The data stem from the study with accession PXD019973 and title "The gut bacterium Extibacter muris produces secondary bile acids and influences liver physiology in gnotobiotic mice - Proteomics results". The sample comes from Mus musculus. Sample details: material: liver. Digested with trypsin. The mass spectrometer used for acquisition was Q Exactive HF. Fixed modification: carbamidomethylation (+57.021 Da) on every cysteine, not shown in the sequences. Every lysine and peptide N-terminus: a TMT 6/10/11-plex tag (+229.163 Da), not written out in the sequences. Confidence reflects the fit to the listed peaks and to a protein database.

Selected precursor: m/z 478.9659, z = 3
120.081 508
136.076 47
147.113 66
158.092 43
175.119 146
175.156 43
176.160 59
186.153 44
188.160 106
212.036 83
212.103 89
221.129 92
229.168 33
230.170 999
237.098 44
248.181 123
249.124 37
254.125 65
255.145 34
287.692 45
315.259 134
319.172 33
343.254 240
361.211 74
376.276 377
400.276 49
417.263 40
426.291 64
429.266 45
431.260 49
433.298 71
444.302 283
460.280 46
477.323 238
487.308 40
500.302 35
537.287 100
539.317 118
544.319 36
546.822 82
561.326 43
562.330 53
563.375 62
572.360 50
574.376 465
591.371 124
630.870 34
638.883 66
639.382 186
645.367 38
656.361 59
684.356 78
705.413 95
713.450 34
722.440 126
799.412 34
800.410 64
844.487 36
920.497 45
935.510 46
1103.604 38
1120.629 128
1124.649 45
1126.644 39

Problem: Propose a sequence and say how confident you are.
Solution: ITFNRPTK (very high)

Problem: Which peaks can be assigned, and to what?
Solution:
m/z 120.081: imm F
m/z 221.129: TF-CO internal
m/z 230.170: cleaved tag
m/z 249.124: TF internal
m/z 287.692: y3 2+
m/z 315.259: a1
m/z 343.254: b1
m/z 376.276: y1
m/z 426.291: b2-H2O
m/z 431.260: b5 2+
m/z 444.302: b2
m/z 477.323: y2
m/z 546.822: y7 2+
m/z 563.375: a3
m/z 574.376: y3
m/z 591.371: b3
m/z 705.413: b4
m/z 713.450: y4-NH3
m/z 844.487: b5-NH3

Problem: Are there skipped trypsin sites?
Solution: None.

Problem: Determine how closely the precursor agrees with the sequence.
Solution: Theory gives m/z 478.9660; the error is then -0.1 ppm.

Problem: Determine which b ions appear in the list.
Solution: b1, b2, b3, b4 and b5.

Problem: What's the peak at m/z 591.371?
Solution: m/z 591.371 is assigned as b3, that is, the first 3 residues (ITF), charge 1+.